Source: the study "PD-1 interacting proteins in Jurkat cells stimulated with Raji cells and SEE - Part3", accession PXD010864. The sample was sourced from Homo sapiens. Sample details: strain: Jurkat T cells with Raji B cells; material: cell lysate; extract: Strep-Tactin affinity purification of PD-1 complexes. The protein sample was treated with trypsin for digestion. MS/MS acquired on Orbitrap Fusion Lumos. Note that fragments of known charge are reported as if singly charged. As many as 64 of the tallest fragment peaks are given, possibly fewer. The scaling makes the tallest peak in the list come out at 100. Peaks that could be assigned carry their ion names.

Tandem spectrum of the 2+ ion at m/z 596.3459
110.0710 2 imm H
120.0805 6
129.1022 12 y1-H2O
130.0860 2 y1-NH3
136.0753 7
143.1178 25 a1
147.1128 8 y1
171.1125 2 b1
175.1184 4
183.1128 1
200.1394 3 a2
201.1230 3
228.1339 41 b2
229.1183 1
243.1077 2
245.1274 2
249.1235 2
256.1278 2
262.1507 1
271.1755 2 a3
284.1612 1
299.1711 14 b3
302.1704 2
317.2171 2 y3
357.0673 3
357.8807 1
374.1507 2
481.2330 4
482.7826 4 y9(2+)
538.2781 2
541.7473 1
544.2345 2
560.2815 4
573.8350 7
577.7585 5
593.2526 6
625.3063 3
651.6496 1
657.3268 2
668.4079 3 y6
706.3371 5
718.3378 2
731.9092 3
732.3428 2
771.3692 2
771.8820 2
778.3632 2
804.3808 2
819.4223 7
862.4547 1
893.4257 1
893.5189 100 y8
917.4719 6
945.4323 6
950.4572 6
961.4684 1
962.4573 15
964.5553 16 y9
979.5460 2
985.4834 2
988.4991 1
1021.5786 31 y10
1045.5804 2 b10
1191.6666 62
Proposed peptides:
* (+57.02)-LGAPQTHLGLK: leaning, 80%